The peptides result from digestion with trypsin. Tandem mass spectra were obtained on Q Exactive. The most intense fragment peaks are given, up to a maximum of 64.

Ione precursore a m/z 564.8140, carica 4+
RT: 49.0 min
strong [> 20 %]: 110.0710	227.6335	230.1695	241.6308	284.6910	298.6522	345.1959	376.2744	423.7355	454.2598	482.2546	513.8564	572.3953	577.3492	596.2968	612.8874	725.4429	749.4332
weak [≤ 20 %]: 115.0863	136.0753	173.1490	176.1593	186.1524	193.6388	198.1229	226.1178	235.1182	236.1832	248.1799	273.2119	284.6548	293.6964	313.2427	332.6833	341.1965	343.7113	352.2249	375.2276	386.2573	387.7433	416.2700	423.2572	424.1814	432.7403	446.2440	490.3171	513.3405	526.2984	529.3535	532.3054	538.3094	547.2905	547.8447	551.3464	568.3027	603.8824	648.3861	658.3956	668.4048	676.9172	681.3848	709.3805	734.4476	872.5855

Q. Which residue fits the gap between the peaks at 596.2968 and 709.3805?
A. The interval measures 113.0837 and matches leucine or isoleucine (L/I), residue mass 113.0841.

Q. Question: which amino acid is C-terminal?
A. Lysine, written K.

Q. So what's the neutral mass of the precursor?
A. Taking the proton mass 1.00728 off the m/z and then multiplying by 4 gives 2255.227 Da.

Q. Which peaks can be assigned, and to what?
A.
* 230.1695 = tag ion
* 482.2546 = b2
* 298.6522 = b3++
* 596.2968 = b3
* 572.3953 = y3
* 513.8564 = y5++
* 376.2744 = y1
* 345.1959 = b1
* 241.6308 = b2++
* 110.0710 = imm(H)
* 454.2598 = a2
* 612.8874 = y7-H3PO4++
* 725.4429 = y9-H3PO4++
* 568.3027 = a3
* 226.1178 = PQ internal
* 709.3805 = b4
* 681.3848 = a4
* 198.1229 = PQ-CO internal
* 676.9172 = y8-H3PO4++

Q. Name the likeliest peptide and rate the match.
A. (tmt)-DHNIPQES(ph)PK(tmt)PVK(tmt) (0.99)

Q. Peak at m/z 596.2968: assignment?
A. The ion b3 accounts for m/z 596.2968: the first 3 residues (DHN), charge 1+.

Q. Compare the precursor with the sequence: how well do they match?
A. By calculation the m/z is 564.8144, which means an error of -0.7 ppm.

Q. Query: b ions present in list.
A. b1, b2, b3 and b4.